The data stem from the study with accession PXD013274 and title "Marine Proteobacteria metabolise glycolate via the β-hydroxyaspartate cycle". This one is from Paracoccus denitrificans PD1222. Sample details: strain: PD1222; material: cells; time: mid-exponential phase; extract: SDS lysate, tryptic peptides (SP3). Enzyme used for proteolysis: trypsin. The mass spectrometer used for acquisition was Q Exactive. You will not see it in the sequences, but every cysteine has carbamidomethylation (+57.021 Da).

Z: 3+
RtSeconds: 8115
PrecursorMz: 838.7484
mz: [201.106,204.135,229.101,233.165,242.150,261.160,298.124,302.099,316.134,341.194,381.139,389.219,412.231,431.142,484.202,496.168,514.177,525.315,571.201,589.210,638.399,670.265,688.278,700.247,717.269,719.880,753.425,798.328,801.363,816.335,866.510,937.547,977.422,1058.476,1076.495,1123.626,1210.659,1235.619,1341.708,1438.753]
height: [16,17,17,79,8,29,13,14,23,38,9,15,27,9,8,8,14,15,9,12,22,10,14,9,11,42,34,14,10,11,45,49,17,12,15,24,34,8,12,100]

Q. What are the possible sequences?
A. FLQGTEDADVPMSWALDLLAHGK
Confidence in the match: 99%

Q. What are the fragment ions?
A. y_2 (204.135), y_3 (341.194), y_4 (412.231), y_5 (525.315), y_6 (638.399), y_7 (753.425), y_8 (866.510), y_9 (937.547), y_10 (1123.626), y_11 (1210.659), y_12 (1341.708), y_13 (1438.753), y_13 2+ (719.880), b_2 (261.160), b_3 (389.219), b_9 (977.422), b_10 (1076.495), b_10-H2O (1058.476), a_2 (233.165), int. PM-CO (201.106), int. PM (229.101), int. LQ (242.150), int. PMS-H2O (298.124), int. DAD (302.099), int. PMS (316.134), int. EDAD (431.142)

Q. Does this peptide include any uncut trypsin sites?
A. No missed sites.

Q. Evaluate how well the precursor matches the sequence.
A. The error is -1.1 ppm relative to the theoretical m/z of 838.7493.